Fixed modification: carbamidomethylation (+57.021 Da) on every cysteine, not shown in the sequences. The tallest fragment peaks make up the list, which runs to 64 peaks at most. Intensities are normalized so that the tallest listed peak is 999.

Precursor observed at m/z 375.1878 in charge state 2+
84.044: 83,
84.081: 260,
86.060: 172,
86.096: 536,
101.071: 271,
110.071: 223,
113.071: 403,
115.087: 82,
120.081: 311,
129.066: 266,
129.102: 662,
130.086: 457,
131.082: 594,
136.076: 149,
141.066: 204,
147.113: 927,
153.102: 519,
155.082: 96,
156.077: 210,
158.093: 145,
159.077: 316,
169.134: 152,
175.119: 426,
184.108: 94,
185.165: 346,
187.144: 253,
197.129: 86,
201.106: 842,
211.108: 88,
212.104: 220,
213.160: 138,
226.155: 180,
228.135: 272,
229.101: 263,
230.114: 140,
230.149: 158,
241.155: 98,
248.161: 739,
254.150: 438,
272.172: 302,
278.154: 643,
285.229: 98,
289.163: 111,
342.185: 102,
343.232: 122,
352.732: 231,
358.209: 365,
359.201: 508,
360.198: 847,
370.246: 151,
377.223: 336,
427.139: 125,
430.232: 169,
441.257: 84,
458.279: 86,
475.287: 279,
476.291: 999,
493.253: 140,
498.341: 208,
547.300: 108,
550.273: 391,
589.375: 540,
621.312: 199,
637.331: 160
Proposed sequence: GAAGGFGGR - 85%
Modified residues: none; Molecular formula: C31H48N12O10; Monoisotopic mass: 748.3616 Da; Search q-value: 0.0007; Source protein: Keratin, type II cytoskeletal 2 epidermal (KRT2, P35908); Species: Homo sapiens; Termini: one end was not made by the enzyme
Interpreted peaks:
84.044: 83 <none>,
84.081: 260 <none>,
86.060: 172 <none>,
86.096: 536 <none>,
101.071: 271 <a2>,
110.071: 223 <none>,
113.071: 403 <none>,
115.087: 82 <none>,
120.081: 311 <F immonium>,
129.066: 266 <b2>,
129.102: 662 <none>,
130.086: 457 <none>,
131.082: 594 <none>,
136.076: 149 <none>,
141.066: 204 <none>,
147.113: 927 <none>,
153.102: 519 <none>,
155.082: 96 <none>,
156.077: 210 <none>,
158.093: 145 <y1-NH3>,
159.077: 316 <none>,
169.134: 152 <none>,
175.119: 426 <y1>,
184.108: 94 <none>,
185.165: 346 <none>,
187.144: 253 <none>,
197.129: 86 <none>,
201.106: 842 <none>,
211.108: 88 <none>,
212.104: 220 <none>,
213.160: 138 <none>,
226.155: 180 <none>,
228.135: 272 <none>,
229.101: 263 <none>,
230.114: 140 <none>,
230.149: 158 <none>,
241.155: 98 <none>,
248.161: 739 <none>,
254.150: 438 <none>,
272.172: 302 <none>,
278.154: 643 <none>,
285.229: 98 <none>,
289.163: 111 <y3>,
342.185: 102 <none>,
343.232: 122 <none>,
352.732: 231 <none>,
358.209: 365 <none>,
359.201: 508 <none>,
360.198: 847 <none>,
370.246: 151 <none>,
377.223: 336 <none>,
427.139: 125 <none>,
430.232: 169 <none>,
441.257: 84 <none>,
458.279: 86 <none>,
475.287: 279 <none>,
476.291: 999 <none>,
493.253: 140 <y5>,
498.341: 208 <none>,
547.300: 108 <none>,
550.273: 391 <y6>,
589.375: 540 <none>,
621.312: 199 <y7>,
637.331: 160 <none>

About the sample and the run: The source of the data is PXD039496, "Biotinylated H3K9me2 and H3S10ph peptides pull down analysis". The sample derives from Mus musculus. Sample details: strain: EGFP-SSC cell line; material: spermatogonial stem cell lysate; treatment: H3K9me2 peptide bait; time: 48 h differentiation co-culture; extract: biotin-streptavidin peptide pull-down, on-bead digest. The peptides result from digestion with trypsin. Source instrument: Orbitrap Fusion Lumos. Processing: isotope clusters collapsed and converted to charge 1; other peaks left as measured.